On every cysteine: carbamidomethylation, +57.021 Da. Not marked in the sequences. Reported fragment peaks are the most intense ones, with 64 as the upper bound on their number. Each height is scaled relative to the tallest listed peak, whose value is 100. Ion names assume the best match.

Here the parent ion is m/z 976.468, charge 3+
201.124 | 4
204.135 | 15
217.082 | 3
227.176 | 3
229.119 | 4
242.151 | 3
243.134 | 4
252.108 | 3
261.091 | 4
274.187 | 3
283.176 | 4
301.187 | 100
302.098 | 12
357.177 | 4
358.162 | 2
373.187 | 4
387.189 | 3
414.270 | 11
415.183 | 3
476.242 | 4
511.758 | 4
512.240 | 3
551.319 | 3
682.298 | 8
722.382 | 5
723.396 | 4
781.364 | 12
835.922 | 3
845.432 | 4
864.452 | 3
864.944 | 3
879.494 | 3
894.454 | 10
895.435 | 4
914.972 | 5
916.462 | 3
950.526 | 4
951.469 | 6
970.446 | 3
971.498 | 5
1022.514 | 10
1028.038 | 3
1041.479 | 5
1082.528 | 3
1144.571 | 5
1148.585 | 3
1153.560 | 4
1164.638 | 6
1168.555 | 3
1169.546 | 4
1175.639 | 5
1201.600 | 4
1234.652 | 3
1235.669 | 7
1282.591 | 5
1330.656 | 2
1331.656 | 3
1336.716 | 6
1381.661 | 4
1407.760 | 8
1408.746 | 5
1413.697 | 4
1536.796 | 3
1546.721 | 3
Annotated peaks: y2 +GK (204.135), y3 +P (301.187), y4 +I (414.270), y7 +NWM (845.432), y8 +A (916.462), y10 +DL (1144.571), y11 +G (1201.600), y12 +E (1330.656), y14 +SE (1546.721), b3 +GGH (252.108), b7 (682.298), b8 +V (781.364), b9 +L (894.454), b10 +G (951.469), b10^2 (476.242), b11 +A (1022.514), b11^2 (511.758), b12 +M (1153.560), b13 +E (1282.591), b14 +V (1381.661), y3-18 (283.176), precursor-18^3 (970.446), int ID-28 (201.124), int SE (217.082), int ID (229.119), int LGA (242.151), int ME (261.091), int EGD (302.098), int GDLA (357.177), int EGDL (415.183), y12 isotope (1331.656)
Ranking:
1. GGHIDMAVLGAMEVSEEGDLANWMIPGK, probability 99%
Modified residues: none; Protein match: 3-oxoacid CoA-transferase family, subunit B (MXAN_3789, Q1D5V2); Organism: Myxococcus xanthus; Neutral mass: 2926.382 Da; Order not fixed by the main ion series: G1-H3, I4-A7, S15-E16, D19-L20, N22-M24, G27-K28

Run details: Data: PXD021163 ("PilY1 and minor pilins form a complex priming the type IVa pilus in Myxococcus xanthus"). The sample originates from Myxococcus xanthus DK 1622. Sample conditions: strain: DK1622 derivative. The enzyme used for digestion was trypsin. Measured on Q Exactive.